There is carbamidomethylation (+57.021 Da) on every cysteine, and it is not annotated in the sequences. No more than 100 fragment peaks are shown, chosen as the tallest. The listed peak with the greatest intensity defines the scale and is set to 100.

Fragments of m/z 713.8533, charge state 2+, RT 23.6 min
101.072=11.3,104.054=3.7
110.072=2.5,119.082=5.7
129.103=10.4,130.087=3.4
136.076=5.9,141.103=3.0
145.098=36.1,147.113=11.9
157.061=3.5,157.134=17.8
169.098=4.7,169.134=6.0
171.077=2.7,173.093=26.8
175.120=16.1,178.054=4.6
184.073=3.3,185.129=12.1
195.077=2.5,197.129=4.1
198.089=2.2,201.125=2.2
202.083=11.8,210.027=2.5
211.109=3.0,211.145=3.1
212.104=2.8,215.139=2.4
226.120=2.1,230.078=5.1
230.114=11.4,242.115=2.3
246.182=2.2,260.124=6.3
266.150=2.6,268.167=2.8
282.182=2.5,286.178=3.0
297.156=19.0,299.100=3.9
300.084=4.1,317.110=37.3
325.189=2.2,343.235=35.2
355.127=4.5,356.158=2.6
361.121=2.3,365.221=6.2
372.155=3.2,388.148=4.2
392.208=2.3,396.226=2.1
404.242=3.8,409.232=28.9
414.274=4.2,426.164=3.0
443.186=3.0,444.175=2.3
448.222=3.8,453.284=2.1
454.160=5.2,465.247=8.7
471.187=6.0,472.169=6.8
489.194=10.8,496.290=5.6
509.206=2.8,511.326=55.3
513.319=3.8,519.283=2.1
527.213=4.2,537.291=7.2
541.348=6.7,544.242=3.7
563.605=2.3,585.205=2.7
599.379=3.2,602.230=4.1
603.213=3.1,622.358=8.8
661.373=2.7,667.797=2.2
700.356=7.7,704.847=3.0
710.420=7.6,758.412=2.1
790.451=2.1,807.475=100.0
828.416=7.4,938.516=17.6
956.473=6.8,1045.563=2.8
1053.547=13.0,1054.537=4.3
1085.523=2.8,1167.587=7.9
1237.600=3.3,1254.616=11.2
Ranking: {"TASNDMPAQPAPVK": 0.99}
Modifications: none | Formula: C60H99N17O21S | Share of listed intensity explained: 68% | Bonds covered: 11 of 13 | Measured neutral mass: 1425.692 Da | Residues the ladder does not order: T1-A2, A8-Q9
Peak annotations:
mz,ion
101.07,immonium Q
104.05,immonium M
129.10,y1-18
130.09,y1-17
141.10,PA-28 internal
145.10,a2
147.11,y1
169.10,PA internal
169.13,PV-28 internal
173.09,b2
184.07,SN-18 internal
197.13,PV internal
202.08,SN internal
226.12,QP internal
230.08,ND internal
242.12,b3-18
246.18,y2
260.12,b3
266.15,PAP internal
268.17,APV internal
297.16,PAQ internal
299.10,SND-18 internal
317.11,SND internal
343.24,y3
356.16,b4-18
361.12,NDM internal
365.22,PAPV internal
388.15,ASND internal
404.24,y8(2+)
414.27,y4
465.25,PAQPA internal
471.19,b5-18
472.17,b5-17
489.19,b5
511.33,y5
602.23,b6-18
603.21,b6-17
622.36,y6-17
704.85,precursor-18(2+)
710.42,y7
790.45,y8-17
807.48,y8
938.52,y9
1053.55,y10
1167.59,y11
1237.60,y12-17
1254.62,y12

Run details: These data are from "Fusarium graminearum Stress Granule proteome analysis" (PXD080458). Origin (species): Fusarium graminearum. Sample details: extract: stress granule-enriched fraction. For digestion, trypsin was used. MS instrument: Q Exactive.